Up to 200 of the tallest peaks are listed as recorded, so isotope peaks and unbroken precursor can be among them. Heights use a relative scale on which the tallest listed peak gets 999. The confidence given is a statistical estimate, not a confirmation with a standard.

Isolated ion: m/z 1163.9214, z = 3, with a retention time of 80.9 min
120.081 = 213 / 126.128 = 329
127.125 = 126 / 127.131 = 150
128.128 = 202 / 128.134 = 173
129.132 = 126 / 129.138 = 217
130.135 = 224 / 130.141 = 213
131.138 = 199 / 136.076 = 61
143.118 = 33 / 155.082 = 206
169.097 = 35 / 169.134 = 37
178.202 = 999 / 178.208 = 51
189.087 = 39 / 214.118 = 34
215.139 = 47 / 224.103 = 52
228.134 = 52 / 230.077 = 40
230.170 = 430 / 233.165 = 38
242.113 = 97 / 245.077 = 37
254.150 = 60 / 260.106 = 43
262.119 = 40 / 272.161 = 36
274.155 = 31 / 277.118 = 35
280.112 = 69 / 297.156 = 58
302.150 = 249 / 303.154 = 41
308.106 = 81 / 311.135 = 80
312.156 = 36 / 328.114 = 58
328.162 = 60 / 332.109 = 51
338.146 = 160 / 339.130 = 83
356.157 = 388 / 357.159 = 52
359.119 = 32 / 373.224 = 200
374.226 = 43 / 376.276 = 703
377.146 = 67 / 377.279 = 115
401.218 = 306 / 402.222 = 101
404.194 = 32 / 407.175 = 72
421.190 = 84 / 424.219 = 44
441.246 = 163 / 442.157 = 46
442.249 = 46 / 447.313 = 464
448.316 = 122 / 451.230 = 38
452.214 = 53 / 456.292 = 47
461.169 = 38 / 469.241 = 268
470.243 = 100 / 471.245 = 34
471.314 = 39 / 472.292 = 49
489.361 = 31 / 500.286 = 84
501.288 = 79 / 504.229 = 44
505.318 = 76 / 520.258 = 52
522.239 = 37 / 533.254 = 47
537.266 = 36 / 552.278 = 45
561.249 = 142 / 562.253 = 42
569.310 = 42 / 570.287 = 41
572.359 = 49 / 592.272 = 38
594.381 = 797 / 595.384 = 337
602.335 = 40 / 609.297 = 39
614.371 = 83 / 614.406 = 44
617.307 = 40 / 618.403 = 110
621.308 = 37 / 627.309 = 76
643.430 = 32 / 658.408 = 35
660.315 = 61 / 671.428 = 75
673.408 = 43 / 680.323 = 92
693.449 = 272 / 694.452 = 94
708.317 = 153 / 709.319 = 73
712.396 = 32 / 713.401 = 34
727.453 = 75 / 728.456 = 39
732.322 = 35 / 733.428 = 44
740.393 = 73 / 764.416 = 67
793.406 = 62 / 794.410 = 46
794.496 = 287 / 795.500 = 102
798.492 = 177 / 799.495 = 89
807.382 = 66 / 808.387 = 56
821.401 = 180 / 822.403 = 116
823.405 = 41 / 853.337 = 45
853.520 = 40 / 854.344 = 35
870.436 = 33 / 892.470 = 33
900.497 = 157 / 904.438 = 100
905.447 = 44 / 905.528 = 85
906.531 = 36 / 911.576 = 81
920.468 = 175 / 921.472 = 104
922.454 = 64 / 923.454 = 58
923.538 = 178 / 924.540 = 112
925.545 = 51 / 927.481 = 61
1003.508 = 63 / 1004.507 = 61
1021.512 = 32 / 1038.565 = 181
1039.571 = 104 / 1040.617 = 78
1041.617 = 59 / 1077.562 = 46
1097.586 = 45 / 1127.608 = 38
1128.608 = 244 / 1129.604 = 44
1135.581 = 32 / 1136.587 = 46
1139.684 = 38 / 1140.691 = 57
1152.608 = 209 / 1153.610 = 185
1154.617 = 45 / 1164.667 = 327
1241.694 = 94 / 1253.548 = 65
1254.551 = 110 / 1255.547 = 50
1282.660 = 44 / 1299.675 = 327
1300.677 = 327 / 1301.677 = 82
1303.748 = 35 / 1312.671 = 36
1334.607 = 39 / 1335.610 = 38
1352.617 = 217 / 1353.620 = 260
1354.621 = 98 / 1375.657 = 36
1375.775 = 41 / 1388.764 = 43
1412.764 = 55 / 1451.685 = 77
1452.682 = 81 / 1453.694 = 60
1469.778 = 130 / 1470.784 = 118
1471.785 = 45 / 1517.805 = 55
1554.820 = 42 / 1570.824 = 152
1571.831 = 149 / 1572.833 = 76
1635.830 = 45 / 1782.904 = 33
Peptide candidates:
#1 VPGFVC(+57.02)FLTSEDVPGSNITGIFNDETVFAK(+229.16) | secure
Intensity explained: 63%
Backbone bonds with an ion: 21 of 29
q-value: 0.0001
Measured neutral mass: 3488.742 Da
Order not fixed by the main ion series: V1-G3, S10-D12, P14-I18
Peak assignments:
120.081 → immonium F
126.128 → reporter ion
127.125 → reporter ion
127.131 → reporter ion
128.128 → reporter ion
128.134 → reporter ion
129.132 → reporter ion
129.138 → reporter ion
130.135 → reporter ion
130.141 → reporter ion
131.138 → reporter ion
169.134 → a2
224.103 → internal PGS-H2O
230.170 → whole tag
242.113 → internal PGS
254.150 → b3
272.161 → internal ITG
302.150 → internal PGF
303.154 → internal PGF 13C
312.156 → internal DVP
332.109 → internal SED
356.157 → internal PGSN
357.159 → internal PGSN 13C
359.119 → internal NDE
373.224 → a4
374.226 → a4 13C
376.276 → y1
377.146 → internal FND
377.279 → y1 13C
401.218 → b4
402.222 → b4 13C
407.175 → internal FVC(+57.02)
421.190 → internal C(+57.02)FL
447.313 → y2
448.316 → y2 13C
469.241 → internal PGSNI
470.243 → internal PGSNI 13C
471.245 → internal PGSNI 13C2
472.292 → a5
500.286 → b5
520.258 → internal VC(+57.02)FL
522.239 → internal C(+57.02)FLT
561.249 → internal PGFVC(+57.02)
562.253 → internal PGFVC(+57.02) 13C
570.287 → internal PGSNIT
594.381 → y3
595.384 → y3 13C
660.315 → b6
693.449 → y4
694.452 → y4 13C
708.317 → internal PGFVC(+57.02)F
709.319 → internal PGFVC(+57.02)F 13C
794.496 → y5
795.500 → y5 13C
807.382 → b7
808.387 → b7 13C
892.470 → a8
905.528 → y6-H2O
906.531 → y6-H2O 13C
920.468 → b8
921.472 → b8 13C
923.538 → y6
924.540 → y6 13C
925.545 → y6 13C2
1003.508 → b9-H2O
1004.507 → b9-H2O 13C
1021.512 → b9
1038.565 → y7
1039.571 → y7 13C
1135.581 → y8-NH3
1152.608 → y8
1153.610 → y8 13C
1154.617 → y8 13C2
1282.660 → y9-NH3
1299.675 → y9
1300.677 → y9 13C
1301.677 → y9 13C2
1334.607 → b12-H2O
1335.610 → b12-H2O 13C
1352.617 → b12
1353.620 → b12 13C
1354.621 → b12 13C2
1412.764 → y10
1451.685 → b13
1452.682 → b13 13C
1453.694 → b13 13C2
1469.778 → y11
1470.784 → y11 13C
1471.785 → y11 13C2
1570.824 → y12
1571.831 → y12 13C
1572.833 → y12 13C2

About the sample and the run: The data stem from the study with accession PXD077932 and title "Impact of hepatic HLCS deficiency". Species sampled: Mus musculus. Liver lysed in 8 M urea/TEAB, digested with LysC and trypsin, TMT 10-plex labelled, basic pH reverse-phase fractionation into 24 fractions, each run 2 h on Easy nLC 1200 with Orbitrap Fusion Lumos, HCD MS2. The sample: run type: fraction series; material: liver; genotype: Hlcs floxed; time: 24 h fasted; tmt mix: eGFP-injected control and iCre-injected Hlcs liver knockout; fraction: 7. The proteins were cleaved with trypsin. Spectra from Orbitrap Fusion Lumos, fragmentation method HCD.